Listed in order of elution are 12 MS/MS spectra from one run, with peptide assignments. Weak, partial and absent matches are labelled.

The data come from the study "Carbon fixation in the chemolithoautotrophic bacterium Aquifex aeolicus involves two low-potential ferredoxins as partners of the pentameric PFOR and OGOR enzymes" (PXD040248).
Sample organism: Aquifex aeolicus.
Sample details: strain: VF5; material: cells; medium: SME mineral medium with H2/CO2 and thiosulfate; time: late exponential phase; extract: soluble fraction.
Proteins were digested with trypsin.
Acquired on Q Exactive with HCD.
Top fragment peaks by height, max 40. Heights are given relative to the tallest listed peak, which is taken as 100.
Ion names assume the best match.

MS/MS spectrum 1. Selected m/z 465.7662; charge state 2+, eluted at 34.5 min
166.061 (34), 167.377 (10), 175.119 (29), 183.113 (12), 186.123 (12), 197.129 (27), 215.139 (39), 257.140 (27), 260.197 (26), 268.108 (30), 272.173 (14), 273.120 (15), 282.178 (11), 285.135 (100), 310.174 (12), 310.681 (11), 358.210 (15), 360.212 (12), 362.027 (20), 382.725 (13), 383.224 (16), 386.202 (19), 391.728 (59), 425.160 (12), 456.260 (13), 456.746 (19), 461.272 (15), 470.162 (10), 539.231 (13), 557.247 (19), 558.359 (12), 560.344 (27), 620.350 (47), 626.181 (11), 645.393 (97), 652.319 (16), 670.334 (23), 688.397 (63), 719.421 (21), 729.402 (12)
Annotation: no assignments
Peptide call: unassigned

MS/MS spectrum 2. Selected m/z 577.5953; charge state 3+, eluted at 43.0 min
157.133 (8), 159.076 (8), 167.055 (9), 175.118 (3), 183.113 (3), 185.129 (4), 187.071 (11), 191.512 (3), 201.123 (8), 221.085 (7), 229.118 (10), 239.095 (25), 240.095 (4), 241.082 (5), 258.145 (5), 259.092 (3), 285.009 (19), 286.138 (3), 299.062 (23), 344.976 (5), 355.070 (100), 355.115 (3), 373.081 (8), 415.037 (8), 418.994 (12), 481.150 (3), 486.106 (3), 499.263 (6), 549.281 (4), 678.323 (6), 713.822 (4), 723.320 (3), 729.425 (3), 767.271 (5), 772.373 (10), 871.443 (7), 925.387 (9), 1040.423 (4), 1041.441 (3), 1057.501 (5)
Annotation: no assignments
Peptide call: none found

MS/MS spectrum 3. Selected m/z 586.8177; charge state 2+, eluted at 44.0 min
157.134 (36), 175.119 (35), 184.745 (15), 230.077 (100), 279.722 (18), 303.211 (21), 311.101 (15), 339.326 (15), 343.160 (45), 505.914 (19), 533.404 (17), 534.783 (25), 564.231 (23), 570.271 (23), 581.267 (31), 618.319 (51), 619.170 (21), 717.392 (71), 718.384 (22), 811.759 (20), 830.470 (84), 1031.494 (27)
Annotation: 175.119 y(1) +R, 717.392 y(7), 830.470 y(8) +I, 343.160 b(4)
Peptide call: GGEVIGVLSADR
How sure: 80%
Also possible: none in contention

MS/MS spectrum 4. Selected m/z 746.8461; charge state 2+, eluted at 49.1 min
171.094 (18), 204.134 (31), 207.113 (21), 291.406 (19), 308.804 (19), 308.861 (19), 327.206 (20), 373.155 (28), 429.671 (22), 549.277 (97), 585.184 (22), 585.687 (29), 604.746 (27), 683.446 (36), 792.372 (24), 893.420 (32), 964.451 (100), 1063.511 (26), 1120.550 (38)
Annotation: no assignments
Peptide call: no peptide assigned

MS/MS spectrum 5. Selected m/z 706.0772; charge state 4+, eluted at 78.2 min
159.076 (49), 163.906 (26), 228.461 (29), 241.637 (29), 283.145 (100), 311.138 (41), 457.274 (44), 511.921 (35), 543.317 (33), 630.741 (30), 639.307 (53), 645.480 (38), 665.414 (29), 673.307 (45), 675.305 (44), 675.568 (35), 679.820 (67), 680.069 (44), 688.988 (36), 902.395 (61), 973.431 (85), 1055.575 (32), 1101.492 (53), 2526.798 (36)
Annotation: no assignments
Peptide call: no peptide assigned

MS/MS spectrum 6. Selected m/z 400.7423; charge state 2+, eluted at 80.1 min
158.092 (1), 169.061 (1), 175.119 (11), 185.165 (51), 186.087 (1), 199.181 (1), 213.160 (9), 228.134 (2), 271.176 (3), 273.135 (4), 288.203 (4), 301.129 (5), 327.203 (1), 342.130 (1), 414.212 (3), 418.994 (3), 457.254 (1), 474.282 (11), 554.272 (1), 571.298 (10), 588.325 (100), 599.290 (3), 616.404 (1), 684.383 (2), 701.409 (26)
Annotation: no assignments
Peptide call: unassigned

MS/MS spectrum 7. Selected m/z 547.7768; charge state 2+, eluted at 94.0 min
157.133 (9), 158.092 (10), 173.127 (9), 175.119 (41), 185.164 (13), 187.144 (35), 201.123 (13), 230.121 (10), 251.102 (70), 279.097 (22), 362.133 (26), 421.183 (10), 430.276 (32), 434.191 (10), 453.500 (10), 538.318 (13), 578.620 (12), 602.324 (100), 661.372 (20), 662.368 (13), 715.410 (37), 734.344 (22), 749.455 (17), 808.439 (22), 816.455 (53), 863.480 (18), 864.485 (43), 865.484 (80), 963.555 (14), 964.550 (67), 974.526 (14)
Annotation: no assignments
Peptide call: not identified

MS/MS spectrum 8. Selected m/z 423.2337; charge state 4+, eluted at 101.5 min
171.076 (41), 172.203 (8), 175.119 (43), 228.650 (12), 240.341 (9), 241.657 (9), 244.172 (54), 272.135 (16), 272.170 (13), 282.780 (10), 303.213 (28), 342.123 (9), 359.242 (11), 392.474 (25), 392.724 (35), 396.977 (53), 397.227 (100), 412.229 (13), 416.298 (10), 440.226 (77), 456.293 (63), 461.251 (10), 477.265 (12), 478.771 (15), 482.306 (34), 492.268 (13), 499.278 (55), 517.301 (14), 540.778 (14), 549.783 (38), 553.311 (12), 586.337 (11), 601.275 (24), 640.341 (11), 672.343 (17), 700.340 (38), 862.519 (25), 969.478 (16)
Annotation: no assignments
Peptide call: no peptide assigned

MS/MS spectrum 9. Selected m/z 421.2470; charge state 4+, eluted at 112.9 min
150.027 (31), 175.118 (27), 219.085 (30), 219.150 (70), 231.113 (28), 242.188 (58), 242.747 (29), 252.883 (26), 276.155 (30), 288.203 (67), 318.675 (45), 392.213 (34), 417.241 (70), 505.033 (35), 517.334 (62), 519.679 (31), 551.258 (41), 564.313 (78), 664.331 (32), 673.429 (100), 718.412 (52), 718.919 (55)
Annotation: 276.155 y(2) +EK, 517.334 y(4) +LK, 673.429 y(6) +GV, 718.412 y(13) 2+, 219.150 a(2), 718.919 y(13) 2+ iso1
Peptide call: VFDANHLIVGVLKEK
How sure: 80%
Also possible: none in contention

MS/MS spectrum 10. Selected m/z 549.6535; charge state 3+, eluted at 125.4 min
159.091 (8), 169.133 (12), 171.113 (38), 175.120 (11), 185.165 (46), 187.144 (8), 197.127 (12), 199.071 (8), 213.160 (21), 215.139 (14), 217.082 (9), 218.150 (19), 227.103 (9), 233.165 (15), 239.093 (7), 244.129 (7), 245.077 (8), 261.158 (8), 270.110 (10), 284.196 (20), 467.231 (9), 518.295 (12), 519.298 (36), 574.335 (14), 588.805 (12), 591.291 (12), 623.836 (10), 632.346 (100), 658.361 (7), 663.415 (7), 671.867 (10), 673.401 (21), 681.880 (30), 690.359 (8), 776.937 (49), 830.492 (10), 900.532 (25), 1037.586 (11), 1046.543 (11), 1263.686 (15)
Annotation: 218.150 y(2) +AK, 574.335 y(5) +GWL, 673.401 y(6) +V, 900.532 y(8) +NI, 1037.586 y(9) +H, 519.298 y(9) 2+, 1263.686 y(11) +PE, 632.346 y(11) 2+, 681.880 y(12) 2+ +V, 171.113 b(2) +AV, 284.196 b(3) +I, 658.361 b(12) 2+, 623.836 y(11)-NH3 2+, 169.133 int VP-CO, 185.165 int VI-CO, 197.127 int VP, 213.160 int VI, 227.103 int PE, 591.291 int PEHNI, 690.359 int PEHNIV, 159.091 imm(W)
Peptide call: AVIVPEHNIVGWLAK selected as M+1
How sure: 90%
Also possible: none in contention
Order taken from the database: A1-V2, P5-E6, N8-I9, G11-W12, A14-K15

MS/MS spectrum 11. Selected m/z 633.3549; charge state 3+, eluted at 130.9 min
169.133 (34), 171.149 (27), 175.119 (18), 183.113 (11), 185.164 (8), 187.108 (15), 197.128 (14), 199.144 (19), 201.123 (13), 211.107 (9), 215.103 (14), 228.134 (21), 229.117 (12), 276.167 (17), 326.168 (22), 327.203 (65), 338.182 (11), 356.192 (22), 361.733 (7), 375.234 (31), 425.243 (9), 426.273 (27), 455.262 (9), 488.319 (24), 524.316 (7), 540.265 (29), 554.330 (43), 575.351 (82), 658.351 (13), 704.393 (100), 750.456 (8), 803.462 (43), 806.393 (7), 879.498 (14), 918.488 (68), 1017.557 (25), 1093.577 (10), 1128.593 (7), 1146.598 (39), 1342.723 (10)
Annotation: no assignments
Peptide call: unidentified
Seems to contain ions of: VVQVQPVEVDVESLVTR/3 at m/z 632.69, with 175.119 y(1), 199.144 b(2), 276.167 y(2), 327.203 b(3), 375.234 y(3), 426.273 b(4), 488.319 y(4), 554.330 b(5), 575.351 y(5), 704.393 y(6), 750.456 b(7), 803.462 y(7), 879.498 b(8), 918.488 y(8), 1017.557 y(9), 1146.598 y(10), 1342.723 y(12)

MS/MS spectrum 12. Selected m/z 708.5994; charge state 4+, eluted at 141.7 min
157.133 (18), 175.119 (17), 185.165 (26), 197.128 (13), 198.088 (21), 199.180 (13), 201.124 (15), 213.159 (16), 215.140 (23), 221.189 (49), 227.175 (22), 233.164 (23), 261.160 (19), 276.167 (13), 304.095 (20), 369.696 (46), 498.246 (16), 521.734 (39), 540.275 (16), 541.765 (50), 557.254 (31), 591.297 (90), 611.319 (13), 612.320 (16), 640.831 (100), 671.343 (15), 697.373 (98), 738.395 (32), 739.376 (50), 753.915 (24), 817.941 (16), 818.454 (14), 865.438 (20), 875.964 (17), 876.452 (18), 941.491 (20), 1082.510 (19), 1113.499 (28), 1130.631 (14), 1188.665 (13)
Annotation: no assignments
Peptide call: no reliable match